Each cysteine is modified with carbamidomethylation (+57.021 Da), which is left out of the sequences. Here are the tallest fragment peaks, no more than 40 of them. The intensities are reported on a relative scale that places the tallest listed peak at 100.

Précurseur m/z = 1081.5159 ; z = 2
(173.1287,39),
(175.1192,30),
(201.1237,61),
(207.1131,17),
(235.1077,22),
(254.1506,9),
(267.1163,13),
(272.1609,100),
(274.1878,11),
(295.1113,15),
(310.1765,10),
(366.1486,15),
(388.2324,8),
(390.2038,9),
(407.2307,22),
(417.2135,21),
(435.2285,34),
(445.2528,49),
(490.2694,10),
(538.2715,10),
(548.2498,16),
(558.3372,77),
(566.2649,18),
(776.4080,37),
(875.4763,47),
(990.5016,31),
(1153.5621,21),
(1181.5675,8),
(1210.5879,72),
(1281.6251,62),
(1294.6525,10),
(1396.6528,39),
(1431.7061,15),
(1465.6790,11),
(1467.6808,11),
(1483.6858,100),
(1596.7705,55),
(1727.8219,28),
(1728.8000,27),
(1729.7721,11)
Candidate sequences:
1. SLAYMLSDAGYDVW(diox)LGNVR: probable, 90%
Modifications: dioxidation on W14; Backbone bonds with an ion: 17 of 18; Organism: Bombyx mori; Order not fixed by the main ion series: S1-L2
Ions assigned:
173.1287: a2
175.1192: y1
201.1237: b2
207.1131: internal AY-28
235.1077: internal AY
254.1506: b3-18
267.1163: internal YM-28
272.1609: b3
274.1878: y2
295.1113: internal YM
366.1486: internal AYM
388.2324: y3
407.2307: a4
417.2135: b4-18
435.2285: b4
445.2528: y4
538.2715: a5
548.2498: b5-18
558.3372: y5
566.2649: b5
776.4080: y6
875.4763: y7
990.5016: y8
1153.5621: y9
1210.5879: y10
1281.6251: y11
1396.6528: y12
1465.6790: y13-18
1483.6858: y13
1596.7705: y14
1727.8219: y15

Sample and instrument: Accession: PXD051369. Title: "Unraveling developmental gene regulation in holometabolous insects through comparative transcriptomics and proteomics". The origin of the sample is Bombyx mori. Experimental condition: material: whole animal; time: egg, freshly laid (white); stage: egg. Proteins were proteolysed with trypsin. Recorded with HCD fragmentation (instrument: Orbitrap Exploris 480).